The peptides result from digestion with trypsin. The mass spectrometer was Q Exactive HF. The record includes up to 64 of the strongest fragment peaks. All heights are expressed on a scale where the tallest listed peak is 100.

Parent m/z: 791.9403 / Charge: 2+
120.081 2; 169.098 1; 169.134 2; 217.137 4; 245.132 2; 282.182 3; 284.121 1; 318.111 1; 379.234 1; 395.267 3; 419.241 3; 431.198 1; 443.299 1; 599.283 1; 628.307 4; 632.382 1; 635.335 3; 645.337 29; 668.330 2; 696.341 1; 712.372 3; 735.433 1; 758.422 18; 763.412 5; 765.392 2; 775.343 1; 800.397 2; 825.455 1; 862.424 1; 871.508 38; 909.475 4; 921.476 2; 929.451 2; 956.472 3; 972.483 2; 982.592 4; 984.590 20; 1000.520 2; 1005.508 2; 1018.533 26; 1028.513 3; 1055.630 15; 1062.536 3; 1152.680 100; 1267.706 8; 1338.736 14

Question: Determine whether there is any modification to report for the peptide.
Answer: No, there is none to report.

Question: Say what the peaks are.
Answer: y3 at 419.241; y5 at 645.337; y6 at 758.422; y7 at 871.508; y8 at 984.590; y9 at 1055.630; y10 at 1152.680; y11 at 1267.706; y12 at 1338.736; b2 at 245.132; b4 at 431.198; b6 at 599.283; b7 at 712.372; b8 at 825.455; y5-NH3 at 628.307; a2 at 217.137; int PA at 169.098; int PAI at 282.182; int MAD at 318.111; int PAIL at 395.267; Imm-F at 120.081

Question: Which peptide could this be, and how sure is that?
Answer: LMADPAILLPEFPR
Confidence: very high

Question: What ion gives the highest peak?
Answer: The signal at m/z 1152.680 is annotated y10: the last 10 residues (PAILLPEFPR), charge 1+.

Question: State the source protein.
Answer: RING-type E3 ubiquitin transferase (BN1205_079755, V5BD48, Toxoplasma gondii), residues 230 to 243.

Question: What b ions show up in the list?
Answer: b2, b4, b6, b7 and b8.